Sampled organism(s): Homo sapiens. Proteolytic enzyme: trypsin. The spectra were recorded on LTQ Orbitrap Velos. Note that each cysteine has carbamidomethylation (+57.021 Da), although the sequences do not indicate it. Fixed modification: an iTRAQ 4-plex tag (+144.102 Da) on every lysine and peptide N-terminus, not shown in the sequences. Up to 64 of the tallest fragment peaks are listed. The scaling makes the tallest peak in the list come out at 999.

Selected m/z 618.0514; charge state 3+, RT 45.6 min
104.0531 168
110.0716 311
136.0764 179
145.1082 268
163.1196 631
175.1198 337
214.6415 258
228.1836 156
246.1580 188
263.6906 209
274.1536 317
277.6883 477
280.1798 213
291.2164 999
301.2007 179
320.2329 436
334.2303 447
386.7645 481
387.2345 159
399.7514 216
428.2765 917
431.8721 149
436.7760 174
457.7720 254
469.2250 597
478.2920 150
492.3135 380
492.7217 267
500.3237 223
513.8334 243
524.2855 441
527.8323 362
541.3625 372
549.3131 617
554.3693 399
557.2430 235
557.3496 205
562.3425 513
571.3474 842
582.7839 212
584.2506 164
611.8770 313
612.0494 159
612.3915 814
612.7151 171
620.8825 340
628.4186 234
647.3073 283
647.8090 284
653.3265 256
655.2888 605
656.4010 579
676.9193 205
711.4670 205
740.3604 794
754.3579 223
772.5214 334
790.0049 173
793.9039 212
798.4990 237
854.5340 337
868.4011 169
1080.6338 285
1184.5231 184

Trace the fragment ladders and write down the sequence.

The precursor ion (m/z 618.0514, charge 3+) has a neutral mass of 1851.132 Da.

y ladder, read from the C-terminal end, beginning with water plus a proton (19.018):
y1 291.2164: +272.1986 = K(+144.10)
y2 428.2765: +137.0601 = H
y3 541.3625: +113.0860 = L/I
y5 711.4670: +170.1045 = a gap that could be A + V, or G + L/I
y6 798.4990: +87.0320 = S
y 1080.6338: +282.1348 = an unassigned stretch
How far from the last y ion to MH+? 771.51 = an unassigned stretch

The b series is read from the N-terminus and starts from a proton (1.007):
b1 274.1536: +273.1463 = E with the terminal +144.10
b2 387.2345: +113.0809 = L/I
b3 500.3237: +113.0892 = L/I
b4 772.5214: +272.1977 = K(+144.10)

Result: ELLK{282.1348}S{170.1045}LHK, incomplete where a mass is shown. L stands for leucine or isoleucine, which have the same mass.

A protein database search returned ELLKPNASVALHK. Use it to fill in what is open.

282.1348 Da is PNA, whose residues add up to 282.133.
170.1045 Da is VA, whose residues add up to 170.106.
The peptide's calculated mass is 1851.131 Da.

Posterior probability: 0.99
Fragment matches:
| m/z | ion |
|---|---|
| 291.2164 | y1 |
| 428.2765 | y2 |
| 571.3474 | b8^2 |
| 656.4010 | b10^2 |
| 562.3425 | b8-18^2 |
| 386.7645 | b4^2 |
| 492.3135 | b6^2 |
| 541.3625 | y3 |
| 527.8323 | b7^2 |
| 620.8825 | b9^2 |
| 772.5214 | b4 |
| 274.1536 | b1 |
| 611.8770 | b9-18^2 |
| 110.0716 | imm(H) |
| 1080.6338 | y9 |
| 145.1082 | intact tag |
| 214.6415 | y2^2 |
| 798.4990 | y6 |
| 500.3237 | b3 |
| 399.7514 | y6^2 |
| 676.9193 | y10^2 |
| 711.4670 | y5 |
| 246.1580 | a1 |
| 790.0049 | y12^2 |
| 612.0494 | prec-18^3 |
| 387.2345 | b2 |
Another precursor seems to contribute: KHIMGQNVADYMR (3+), giving y1 175.1198, y3 469.2250, b2 554.3693, y4 584.2506, y5 655.2888, y6 754.3579, y7 868.4011, y10 1184.5231